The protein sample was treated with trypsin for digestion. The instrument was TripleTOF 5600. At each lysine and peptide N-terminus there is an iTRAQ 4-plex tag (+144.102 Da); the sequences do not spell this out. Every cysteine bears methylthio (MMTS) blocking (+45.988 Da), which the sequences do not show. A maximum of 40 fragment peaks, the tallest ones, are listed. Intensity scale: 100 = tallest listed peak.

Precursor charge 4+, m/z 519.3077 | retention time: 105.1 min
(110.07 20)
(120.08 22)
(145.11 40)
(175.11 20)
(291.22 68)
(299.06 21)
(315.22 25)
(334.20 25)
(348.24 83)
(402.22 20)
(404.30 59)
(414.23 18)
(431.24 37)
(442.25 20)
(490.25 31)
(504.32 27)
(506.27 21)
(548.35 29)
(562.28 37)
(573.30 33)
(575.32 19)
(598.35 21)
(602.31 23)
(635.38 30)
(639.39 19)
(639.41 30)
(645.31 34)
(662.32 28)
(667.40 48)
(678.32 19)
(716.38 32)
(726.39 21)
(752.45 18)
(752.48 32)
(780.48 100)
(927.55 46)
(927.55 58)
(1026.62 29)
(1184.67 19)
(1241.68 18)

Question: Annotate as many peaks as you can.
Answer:
- 120.08: immonium F
- 291.22: y1
- 334.20: b3^2
- 348.24: y2
- 548.35: y4
- 635.38: y5
- 639.41: a3
- 667.40: b3
- 752.48: a4
- 780.48: b4
- 927.55: b5
- 1026.62: b6
- 1184.67: b8

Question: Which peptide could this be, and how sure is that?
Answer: SKYIFVTGGVVSSLGK
Probability correct: 99%

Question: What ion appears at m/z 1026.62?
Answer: Ion b6 is the peak at m/z 1026.62: the first 6 residues (SKYIFV), charge 1+.

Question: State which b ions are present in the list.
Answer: b3, b4, b5, b6 and b8.

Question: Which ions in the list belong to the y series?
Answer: y1, y2, y4 and y5.